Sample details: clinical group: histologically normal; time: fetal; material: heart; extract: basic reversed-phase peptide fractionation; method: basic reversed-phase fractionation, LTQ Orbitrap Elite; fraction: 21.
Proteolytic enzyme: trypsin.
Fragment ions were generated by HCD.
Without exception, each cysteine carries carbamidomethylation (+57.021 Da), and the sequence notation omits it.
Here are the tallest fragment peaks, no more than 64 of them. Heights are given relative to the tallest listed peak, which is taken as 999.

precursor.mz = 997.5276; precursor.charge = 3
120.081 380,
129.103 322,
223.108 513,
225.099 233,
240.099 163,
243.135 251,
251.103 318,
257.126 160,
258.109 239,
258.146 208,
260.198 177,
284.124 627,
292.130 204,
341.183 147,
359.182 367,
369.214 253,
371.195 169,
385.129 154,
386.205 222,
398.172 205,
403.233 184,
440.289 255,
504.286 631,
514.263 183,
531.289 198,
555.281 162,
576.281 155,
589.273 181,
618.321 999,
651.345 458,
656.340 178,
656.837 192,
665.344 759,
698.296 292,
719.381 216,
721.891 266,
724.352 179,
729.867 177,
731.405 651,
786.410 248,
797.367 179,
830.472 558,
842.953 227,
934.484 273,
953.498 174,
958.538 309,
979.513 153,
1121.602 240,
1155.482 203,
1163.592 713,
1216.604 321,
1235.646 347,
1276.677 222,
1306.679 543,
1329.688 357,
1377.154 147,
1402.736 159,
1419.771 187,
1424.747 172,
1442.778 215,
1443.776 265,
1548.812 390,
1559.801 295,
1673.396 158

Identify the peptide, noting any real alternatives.
[Gln->pyro-Glu]-QKHPDKEIEQLIELANYQVLSQQQK - almost certain, 99%

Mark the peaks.
403.23 is y3 +QQK, 531.29 is y4 +Q, 618.32 is y5 +S, 731.41 is y6 +L, 830.47 is y7 +V, 958.54 is y8 +Q, 1121.60 is y9 +Y, 1235.65 is y10 +N, 1306.68 is y11 +A, 1419.77 is y12 +L, 1548.81 is y13 +E, 589.27 is b5, 1216.60 is b10, 1329.69 is b11 +L, 665.34 is b11^2+, 1442.78 is b12 +I, 721.89 is b12^2+, 786.41 is b13^2+ +E, 842.95 is b14^2+ +L, 129.10 is y1-H2O, 258.15 is y2-NH3, 386.21 is y3-NH3, 514.26 is y4-NH3, 1402.74 is y12-NH3, 223.11 is b2-NH3, 359.18 is b3-H2O, 656.34 is b11-H2O^2+, 656.84 is b11-NH3^2+, 1424.75 is b12-H2O, 240.10 is internal EQ-H2O, 243.14 is internal EI, 257.13 is internal QQ, 258.11 is internal EQ, 292.13 is internal YQ, 341.18 is internal PDK, 371.20 is internal IEQ, 504.29 is internal YQVL, 1443.78 is b12 isotope

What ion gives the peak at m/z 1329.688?
The signal at m/z 1329.688 corresponds to b11, namely the first 11 residues (QKHPDKEIEQL), charge 1+.

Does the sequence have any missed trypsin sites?
The enzyme failed to cut after K2 and K6, giving a count of 2.

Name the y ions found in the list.
y3, y4, y5, y6, y7, y8, y9, y10, y11, y12 and y13.